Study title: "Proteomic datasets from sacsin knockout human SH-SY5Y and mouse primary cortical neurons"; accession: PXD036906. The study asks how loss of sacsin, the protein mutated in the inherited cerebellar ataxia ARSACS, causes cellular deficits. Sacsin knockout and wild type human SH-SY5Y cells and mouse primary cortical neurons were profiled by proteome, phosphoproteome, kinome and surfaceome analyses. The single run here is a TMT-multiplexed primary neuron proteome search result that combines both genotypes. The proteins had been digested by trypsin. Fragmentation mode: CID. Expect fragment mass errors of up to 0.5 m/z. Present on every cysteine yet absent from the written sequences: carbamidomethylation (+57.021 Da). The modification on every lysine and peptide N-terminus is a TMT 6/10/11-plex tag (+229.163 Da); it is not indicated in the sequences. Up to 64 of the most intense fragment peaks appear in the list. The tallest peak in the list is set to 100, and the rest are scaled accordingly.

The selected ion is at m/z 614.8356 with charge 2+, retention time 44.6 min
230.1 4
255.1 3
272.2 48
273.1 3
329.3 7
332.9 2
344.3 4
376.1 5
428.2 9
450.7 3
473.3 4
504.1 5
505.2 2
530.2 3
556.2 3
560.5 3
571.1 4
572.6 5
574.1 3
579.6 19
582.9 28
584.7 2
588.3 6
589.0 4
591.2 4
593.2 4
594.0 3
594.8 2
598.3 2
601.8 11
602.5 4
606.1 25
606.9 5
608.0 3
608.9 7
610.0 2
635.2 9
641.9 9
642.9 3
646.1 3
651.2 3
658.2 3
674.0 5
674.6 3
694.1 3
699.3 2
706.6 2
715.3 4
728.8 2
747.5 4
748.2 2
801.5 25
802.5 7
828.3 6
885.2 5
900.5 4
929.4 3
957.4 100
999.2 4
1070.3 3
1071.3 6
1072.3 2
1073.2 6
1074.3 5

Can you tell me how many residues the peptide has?
Number of residues: 8.

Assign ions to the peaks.
272.2 [y2 +PR], 699.3 [y6], 530.2 [b2 +NW], 658.2 [b3 +Q], 715.3 [b4 +G], 828.3 [b5 +L], 957.4 [b6 +E], 255.1 [y2-NH3]

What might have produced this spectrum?
1) NWQGLEPR - 95%

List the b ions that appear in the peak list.
b2, b3, b4, b5 and b6.

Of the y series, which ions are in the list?
y2 and y6.

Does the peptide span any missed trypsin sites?
No missed sites.

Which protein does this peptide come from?
2-(3-amino-3-carboxypropyl)histidine synthase subunit 2 (Dph2, Q9CR25), residues 456 to 463.